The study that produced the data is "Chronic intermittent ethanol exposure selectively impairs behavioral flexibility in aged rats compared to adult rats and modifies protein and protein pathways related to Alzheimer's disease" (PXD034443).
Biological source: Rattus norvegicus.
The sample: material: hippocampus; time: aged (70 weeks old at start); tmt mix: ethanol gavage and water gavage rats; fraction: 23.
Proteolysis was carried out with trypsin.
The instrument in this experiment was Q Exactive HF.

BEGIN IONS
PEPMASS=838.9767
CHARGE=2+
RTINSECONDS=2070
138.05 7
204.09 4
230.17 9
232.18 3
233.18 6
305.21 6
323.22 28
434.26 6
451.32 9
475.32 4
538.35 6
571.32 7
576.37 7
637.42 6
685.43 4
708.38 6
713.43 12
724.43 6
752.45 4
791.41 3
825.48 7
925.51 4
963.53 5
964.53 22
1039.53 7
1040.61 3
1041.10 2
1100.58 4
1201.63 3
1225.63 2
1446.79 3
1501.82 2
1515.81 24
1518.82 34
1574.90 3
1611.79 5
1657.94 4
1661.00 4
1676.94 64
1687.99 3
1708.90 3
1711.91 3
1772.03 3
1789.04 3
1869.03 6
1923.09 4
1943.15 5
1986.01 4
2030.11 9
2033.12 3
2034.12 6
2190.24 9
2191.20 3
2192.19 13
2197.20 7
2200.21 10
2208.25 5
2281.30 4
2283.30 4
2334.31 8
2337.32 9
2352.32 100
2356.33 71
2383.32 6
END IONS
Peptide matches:
1. [+304.2071]-GLTHPDDSVK[+304.2071] (probable, 90%)
Mods: a TMTpro tag on the N-terminus and a TMTpro tag on K10; Share of listed intensity explained: 22%; Bond coverage: 6 of 9; Measured neutral mass: 1675.939 Da; Order taken from the database: G1-L2, P5-D6, S8-V9
What each peak is: {"tag ion": 305.21, "y1": 451.32, "b2": 475.32, "b3": 576.37, "y3": 637.42, "a4": 685.43, "b4": 713.43, "y4": 752.45, "b6": 925.51, "y6": 964.53, "prec": 1676.94}